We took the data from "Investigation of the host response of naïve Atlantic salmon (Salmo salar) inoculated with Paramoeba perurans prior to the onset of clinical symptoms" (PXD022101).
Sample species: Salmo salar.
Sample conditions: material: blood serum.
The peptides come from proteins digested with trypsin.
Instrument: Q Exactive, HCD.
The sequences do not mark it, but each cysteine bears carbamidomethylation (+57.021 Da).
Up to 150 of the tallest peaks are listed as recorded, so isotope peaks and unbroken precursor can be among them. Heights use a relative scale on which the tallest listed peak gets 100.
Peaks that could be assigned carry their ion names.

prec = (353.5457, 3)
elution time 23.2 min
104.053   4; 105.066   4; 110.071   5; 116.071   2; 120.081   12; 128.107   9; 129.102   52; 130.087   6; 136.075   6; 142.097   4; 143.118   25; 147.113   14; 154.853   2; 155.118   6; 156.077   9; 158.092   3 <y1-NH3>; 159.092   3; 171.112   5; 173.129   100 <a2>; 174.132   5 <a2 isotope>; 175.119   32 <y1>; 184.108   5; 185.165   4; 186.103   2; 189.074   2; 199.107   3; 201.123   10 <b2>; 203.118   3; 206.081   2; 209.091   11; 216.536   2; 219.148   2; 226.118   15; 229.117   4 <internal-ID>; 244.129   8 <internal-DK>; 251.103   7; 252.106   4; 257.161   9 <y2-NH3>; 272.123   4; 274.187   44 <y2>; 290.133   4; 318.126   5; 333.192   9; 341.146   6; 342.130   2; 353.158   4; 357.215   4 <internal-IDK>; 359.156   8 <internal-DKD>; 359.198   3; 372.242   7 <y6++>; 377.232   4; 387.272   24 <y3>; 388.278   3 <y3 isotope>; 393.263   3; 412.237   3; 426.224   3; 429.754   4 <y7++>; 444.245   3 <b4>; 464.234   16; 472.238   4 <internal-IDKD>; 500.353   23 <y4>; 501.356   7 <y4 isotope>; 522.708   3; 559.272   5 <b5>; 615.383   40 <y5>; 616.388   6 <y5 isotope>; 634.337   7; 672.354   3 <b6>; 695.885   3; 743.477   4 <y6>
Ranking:
1. SIDKDLIVR	99%
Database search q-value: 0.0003
Taxon: Salmo salar
Measured neutral mass: 1057.615 Da
Residues the ladder does not order: S1-I2